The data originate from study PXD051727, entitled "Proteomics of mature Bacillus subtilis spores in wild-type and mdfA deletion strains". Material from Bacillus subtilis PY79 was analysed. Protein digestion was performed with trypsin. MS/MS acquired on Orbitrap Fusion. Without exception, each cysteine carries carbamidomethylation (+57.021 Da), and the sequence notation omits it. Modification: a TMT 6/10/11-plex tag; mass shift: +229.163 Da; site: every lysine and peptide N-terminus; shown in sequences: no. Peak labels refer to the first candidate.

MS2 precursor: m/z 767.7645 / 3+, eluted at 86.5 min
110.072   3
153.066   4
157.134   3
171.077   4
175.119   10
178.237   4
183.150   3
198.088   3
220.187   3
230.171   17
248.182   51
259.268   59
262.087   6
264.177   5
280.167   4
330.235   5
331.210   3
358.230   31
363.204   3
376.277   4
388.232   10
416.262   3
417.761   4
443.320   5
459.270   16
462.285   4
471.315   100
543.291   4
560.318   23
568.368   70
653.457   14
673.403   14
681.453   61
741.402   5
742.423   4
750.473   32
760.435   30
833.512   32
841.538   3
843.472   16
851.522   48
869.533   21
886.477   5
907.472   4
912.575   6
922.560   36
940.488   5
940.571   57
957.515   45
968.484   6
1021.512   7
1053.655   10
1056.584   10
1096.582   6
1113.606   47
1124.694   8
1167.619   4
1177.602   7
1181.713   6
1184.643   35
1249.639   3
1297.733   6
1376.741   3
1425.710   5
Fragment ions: y1 +R (175.12) | y3 +GV (331.21) | y4 +G (388.23) | y5 +A (459.27) | y6 +T (560.32) | y7 +L (673.40) | y8 +S (760.44) | y9 +M(ox) (907.47) | y10 +N (1021.51) | y12 +GV (1177.60) | b1 +Q (358.23) | b2 +L (471.32) | b3 +P (568.37) | b4 +I (681.45) | b6 +ST (869.53) | b7 +A (940.57) | b8 +I (1053.66) | b9 +A (1124.69) | b10 +G (1181.71) | y6-NH3 (543.29) | y8-H2O (742.42) | y9-CH4SO (843.47) | y10-CH4SO (957.52) | y11-CH4SO (1056.58) | y12-CH4SO (1113.61) | y13-CH4SO (1184.64) | y14-CH4SO (1297.73) | b5-H2O (750.47) | b6-H2O (851.52) | b7-H2O (922.56) | a1 (330.24) | a2 (443.32) | a4 (653.46) | a6 (841.54) | a7 (912.58) | int NM(ox) (262.09) | cleaved tag (230.17)
Proposed sequence: QLPISTAIAGVNM(ox)SLTAGGVR
Confidence: 99%
PTMs: oxidation on M13 | Chemical formula: C96[13C]4H174N27[15N]O31S | Calculated monoisotopic mass: 2300.2725 Da | Precursor mass error: -0.4 ppm | Intensity explained: 78% | Backbone bonds with an ion: 18 of 20 | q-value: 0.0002 | Protein match: Oxalate decarboxylase OxdD (oxdD, O34767) | Residues: 81-101 | Protein's organism: Bacillus subtilis | Measured neutral mass: 2300.272 Da